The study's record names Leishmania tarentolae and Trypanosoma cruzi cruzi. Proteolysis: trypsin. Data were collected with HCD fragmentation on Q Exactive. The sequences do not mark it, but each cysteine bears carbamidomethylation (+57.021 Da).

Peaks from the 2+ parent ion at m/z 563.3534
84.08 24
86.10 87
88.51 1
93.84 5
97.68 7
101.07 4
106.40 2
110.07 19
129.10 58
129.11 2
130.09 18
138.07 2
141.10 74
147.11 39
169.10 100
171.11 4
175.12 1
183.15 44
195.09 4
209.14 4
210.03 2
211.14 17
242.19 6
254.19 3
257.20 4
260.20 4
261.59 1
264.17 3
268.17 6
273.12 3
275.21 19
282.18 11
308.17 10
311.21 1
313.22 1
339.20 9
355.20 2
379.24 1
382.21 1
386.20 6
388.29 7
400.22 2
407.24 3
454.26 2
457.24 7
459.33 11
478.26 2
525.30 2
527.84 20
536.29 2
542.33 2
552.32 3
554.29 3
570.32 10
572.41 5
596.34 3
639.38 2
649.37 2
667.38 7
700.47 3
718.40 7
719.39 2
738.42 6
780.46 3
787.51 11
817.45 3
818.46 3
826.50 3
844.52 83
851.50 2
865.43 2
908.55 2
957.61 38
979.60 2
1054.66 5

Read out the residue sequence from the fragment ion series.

Precursor (2+) at m/z 563.3534: neutral mass 1124.692 Da.

Take water plus a proton (19.018) as the start and read the y series from the C-terminus:
y1 147.11: +128.09 = K
y2 275.21: +128.10 = K
y3 388.29: +113.08 = L/I
y4 459.33: +71.04 = A
y5 572.41: +113.08 = L/I
y6 700.47: +128.06 = Q
y7 787.51: +87.04 = S
y8 844.52: +57.01 = G
y9 957.61: +113.09 = L/I
y10 1054.66: +97.05 = P
What remains between the final y ion and the whole peptide (MH+)? 71.04 = A

b series, read from the N-terminus, beginning at a proton (1.007):
b2 169.10: +168.09 = a mass that would fit A + P
b3 282.18: +113.08 = L/I
b4 339.20: +57.02 = G
b6 554.29: +215.09 = a mass that would fit N + T, or Q + S
b7 667.38: +113.09 = L/I
b8 738.42: +71.04 = A
b9 851.50: +113.08 = L/I
b10 979.60: +128.10 = K
From the last b ion to the whole peptide (MH+ - H2O): 128.09 = K

APIGSQIALKK is the matched peptide, and its calculated mass is 1124.692 Da. The ladders do not distinguish L from I.

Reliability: 0.99
Peak labels: 169.10 -> b2, 86.10 -> imm L/I, 844.52 -> y8, 141.10 -> a2, 129.10 -> y1-H2O, 183.15 -> internal-PI-CO, 147.11 -> y1, 957.61 -> y9, 84.08 -> imm K-NH3, 527.84 -> y10++, 275.21 -> y2, 130.09 -> y1-NH3, 211.14 -> internal-PI, 787.51 -> y7, 459.33 -> y4, 282.18 -> b3, 339.20 -> b4, 388.29 -> y3, 667.38 -> b7, 242.19 -> internal-LK, 738.42 -> b8, 386.20 -> internal-IGSQ, 268.17 -> internal-PIG, 1054.66 -> y10, 572.41 -> y5, 257.20 -> y2-H2O, 101.07 -> imm Q, 171.11 -> internal-IG, 254.19 -> a3, 264.17 -> b3-H2O, 554.29 -> b6, 700.47 -> y6, 596.34 -> internal-PIGSQI, 273.12 -> internal-GSQ, 400.22 -> internal-SQIA, 979.60 -> b10, 536.29 -> b6-H2O, 851.50 -> b9, 639.38 -> a7, 355.20 -> internal-PIGS, 649.37 -> b7-H2O, 313.22 -> internal-ALK, 311.21 -> a4